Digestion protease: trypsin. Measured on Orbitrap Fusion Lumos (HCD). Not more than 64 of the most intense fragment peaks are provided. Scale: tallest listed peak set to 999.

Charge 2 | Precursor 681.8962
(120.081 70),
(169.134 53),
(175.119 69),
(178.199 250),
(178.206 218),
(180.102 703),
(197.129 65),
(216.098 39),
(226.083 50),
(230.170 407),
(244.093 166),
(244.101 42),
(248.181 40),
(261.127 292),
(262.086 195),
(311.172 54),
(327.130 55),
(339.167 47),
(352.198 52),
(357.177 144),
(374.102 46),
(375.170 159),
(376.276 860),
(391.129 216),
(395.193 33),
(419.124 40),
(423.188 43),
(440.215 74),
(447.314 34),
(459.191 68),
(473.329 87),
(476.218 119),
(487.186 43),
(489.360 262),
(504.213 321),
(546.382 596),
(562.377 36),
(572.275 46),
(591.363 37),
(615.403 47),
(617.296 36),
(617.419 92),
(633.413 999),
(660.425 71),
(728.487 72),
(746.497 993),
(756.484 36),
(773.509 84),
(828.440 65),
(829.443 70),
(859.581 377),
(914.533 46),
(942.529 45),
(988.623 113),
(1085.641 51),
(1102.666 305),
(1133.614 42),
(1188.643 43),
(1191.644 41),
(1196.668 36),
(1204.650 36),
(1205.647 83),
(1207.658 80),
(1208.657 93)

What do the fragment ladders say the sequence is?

At charge 2+, a precursor m/z of 681.8962 gives a neutral mass of 1361.778 Da.

y ladder (C-terminus first), start = water + proton (19.018):
y1 376.276: +357.258 = K(+229.16)
y2 489.360: +113.084 = L/I
y3 546.382: +57.022 = G
y4 633.413: +87.031 = S
y5 746.497: +113.084 = L/I
y6 859.581: +113.084 = L/I
y7 988.623: +129.042 = E
y8 1102.666: +114.043 = N
Interval from the last y ion to the full peptide (MH+): 260.12 = a gap that may be L/I + M(+15.99), or P + Y (this step gives no order)

b series from the N-terminal end, starting value H+ (1.007):
b2 261.127: +260.120 = a gap that may be L/I + M(+15.99), or P + Y (this step gives no order)
b3 375.170: +114.043 = N
b4 504.213: +129.043 = E
b5 617.296: +113.083 = L/I

Sequence with mass gaps: [260.120]NELLSGLK(+229.16). Leu and Ile weigh the same, so both are written L.

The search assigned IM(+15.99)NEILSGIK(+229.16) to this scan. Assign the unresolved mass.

The gap of 260.120 is IM(+15.99), calculated 260.119.
The whole peptide comes to 1361.779 Da, against 1361.778 measured.

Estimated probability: 99%
What each peak is: 376.28 (y1 +K(+229.16)), 489.36 (y2 +I), 546.38 (y3 +G), 633.41 (y4 +S), 746.50 (y5 +L), 859.58 (y6 +I), 988.62 (y7 +E), 1102.67 (y8 +N), 261.13 (b2 +IM(+15.99)), 375.17 (b3 +N), 504.21 (b4 +E), 617.30 (b5 +I), 615.40 (y4-H2O), 728.49 (y5-H2O), 1085.64 (y8-NH3), 197.13 (b2-CH4SO), 311.17 (b3-CH4SO), 440.22 (b4-CH4SO), 487.19 (b4-NH3), 476.22 (a4), 216.10 (internal-NE-CO), 226.08 (internal-NE-H2O), 244.09 (internal-NE), 262.09 (internal-M(+15.99)N), 339.17 (internal-NEI-H2O), 357.18 (internal-NEI), 391.13 (internal-M(+15.99)NE), 230.17 (intact tag)